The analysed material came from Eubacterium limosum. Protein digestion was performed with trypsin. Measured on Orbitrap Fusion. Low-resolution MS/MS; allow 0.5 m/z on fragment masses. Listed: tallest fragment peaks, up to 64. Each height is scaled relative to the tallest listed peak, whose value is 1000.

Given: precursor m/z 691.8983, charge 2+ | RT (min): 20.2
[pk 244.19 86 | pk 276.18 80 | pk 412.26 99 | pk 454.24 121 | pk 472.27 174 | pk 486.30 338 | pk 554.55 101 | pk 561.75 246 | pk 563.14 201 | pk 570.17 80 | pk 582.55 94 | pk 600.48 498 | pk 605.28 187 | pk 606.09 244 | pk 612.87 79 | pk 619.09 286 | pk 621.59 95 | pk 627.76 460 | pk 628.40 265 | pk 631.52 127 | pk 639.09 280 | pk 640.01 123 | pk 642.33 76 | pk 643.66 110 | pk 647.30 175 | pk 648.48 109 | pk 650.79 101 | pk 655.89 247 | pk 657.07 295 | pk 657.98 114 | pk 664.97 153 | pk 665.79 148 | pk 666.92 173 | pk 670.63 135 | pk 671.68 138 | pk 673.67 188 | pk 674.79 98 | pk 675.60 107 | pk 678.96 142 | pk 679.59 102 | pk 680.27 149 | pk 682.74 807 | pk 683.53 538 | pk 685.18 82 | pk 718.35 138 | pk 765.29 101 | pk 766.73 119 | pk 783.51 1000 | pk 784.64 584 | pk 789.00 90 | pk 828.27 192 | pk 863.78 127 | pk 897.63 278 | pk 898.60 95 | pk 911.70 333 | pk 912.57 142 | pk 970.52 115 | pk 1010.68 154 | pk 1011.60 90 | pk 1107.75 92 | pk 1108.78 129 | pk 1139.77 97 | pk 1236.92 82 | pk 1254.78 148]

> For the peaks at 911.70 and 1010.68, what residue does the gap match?
That is a gap of 98.98, so it matches valine (V) (residue mass 99.07).

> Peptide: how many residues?
Residues: 12.

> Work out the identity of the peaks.
276.18 [y2 +EK]; 486.30 [y4 +PI]; 783.51 [y7 +PSL]; 911.70 [y8 +K]; 1010.68 [y9 +V]; 1139.77 [y10 +E]; 1254.78 [y11 +D]; 627.76 [y11++]; 244.19 [b2 +KD]; 472.27 [b4 +EV]; 600.48 [b5 +K]; 897.63 [b8 +PSL]; 1107.75 [b10 +PI]; 454.24 [b4-H2O]; 679.59 [b6-H2O]; 582.55 [b5-H2O or y5-NH3]; 619.09 [b11++ or y11-H2O++]; 682.74 [prec-H2O++]; 784.64 [y7 13C]; 898.60 [b8 13C]; 912.57 [y8 13C]; 1011.60 [y9 13C]

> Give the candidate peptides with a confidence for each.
{"KDEVKPSLPIEK": "99%"}

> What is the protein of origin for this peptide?
Aspartyl/glutamyl-tRNA(Asn/Gln) amidotransferase subunit C (gatC, A0A0U3G1G9), residues 64 to 75.

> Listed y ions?
y2, y4, y7, y8, y9, y10 and y11.

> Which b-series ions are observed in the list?
b2, b4, b5, b8 and b10.

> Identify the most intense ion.
Ion: y7. m/z: 783.51. Corresponds to the last 7 residues (PSLPIEK), charge 1+.